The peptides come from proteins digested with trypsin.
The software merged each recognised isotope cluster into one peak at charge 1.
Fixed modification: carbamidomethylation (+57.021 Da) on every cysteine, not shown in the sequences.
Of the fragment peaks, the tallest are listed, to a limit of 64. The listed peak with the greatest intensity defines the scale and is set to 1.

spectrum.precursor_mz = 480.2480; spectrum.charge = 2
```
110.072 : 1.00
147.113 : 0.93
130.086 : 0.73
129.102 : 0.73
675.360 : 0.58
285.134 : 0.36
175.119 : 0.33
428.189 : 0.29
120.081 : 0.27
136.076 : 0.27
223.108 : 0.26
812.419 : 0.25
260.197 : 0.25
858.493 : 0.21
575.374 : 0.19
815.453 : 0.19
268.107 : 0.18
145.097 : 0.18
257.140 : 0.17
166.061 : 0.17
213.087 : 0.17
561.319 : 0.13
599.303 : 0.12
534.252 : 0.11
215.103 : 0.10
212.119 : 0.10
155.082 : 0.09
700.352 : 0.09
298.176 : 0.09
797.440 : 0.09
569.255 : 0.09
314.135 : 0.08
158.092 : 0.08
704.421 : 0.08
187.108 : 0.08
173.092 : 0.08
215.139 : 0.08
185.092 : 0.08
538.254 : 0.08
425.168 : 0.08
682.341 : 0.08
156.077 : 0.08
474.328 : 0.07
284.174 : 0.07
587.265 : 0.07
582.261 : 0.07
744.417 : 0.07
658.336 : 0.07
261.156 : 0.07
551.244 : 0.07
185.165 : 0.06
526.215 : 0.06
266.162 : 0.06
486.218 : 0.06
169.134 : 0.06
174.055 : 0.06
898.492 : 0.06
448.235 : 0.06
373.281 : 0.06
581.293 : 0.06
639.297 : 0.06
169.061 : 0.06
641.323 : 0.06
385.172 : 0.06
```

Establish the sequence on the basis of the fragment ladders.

The precursor sits at m/z 480.2480 with charge 2+, so the neutral mass is 958.481 Da.

y ladder, read from the C-terminal end, beginning with water plus a proton (19.018):
y1 175.119: +156.101 = R
y3 448.235: +273.116 = a gap consistent with C(+57.02) + L/I, or S + W
y4 561.319: +113.084 = L/I
y5 675.360: +114.041 = N
y6 812.419: +137.059 = H
Taking the last y ion from MH+ leaves 147.07 = F

Result: FHNL<gap 273.116>R, incomplete where a mass is shown. L is written for L/I.

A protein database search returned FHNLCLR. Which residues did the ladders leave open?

273.116 Da is C[Carbamidomethyl]L, whose residues add up to 273.115.
Calculated mass 958.481 Da; observed 958.481 Da.

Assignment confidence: 0.99
Explained peaks:
- Imm-H, 110.072
- Imm-F, 120.081
- y_1-17, 158.092
- y_1, 175.119
- a_2, 257.140
- b_2, 285.134
- y_3, 448.235
- y_4, 561.319
- y_5-17, 658.336
- y_5, 675.360
- y_6, 812.419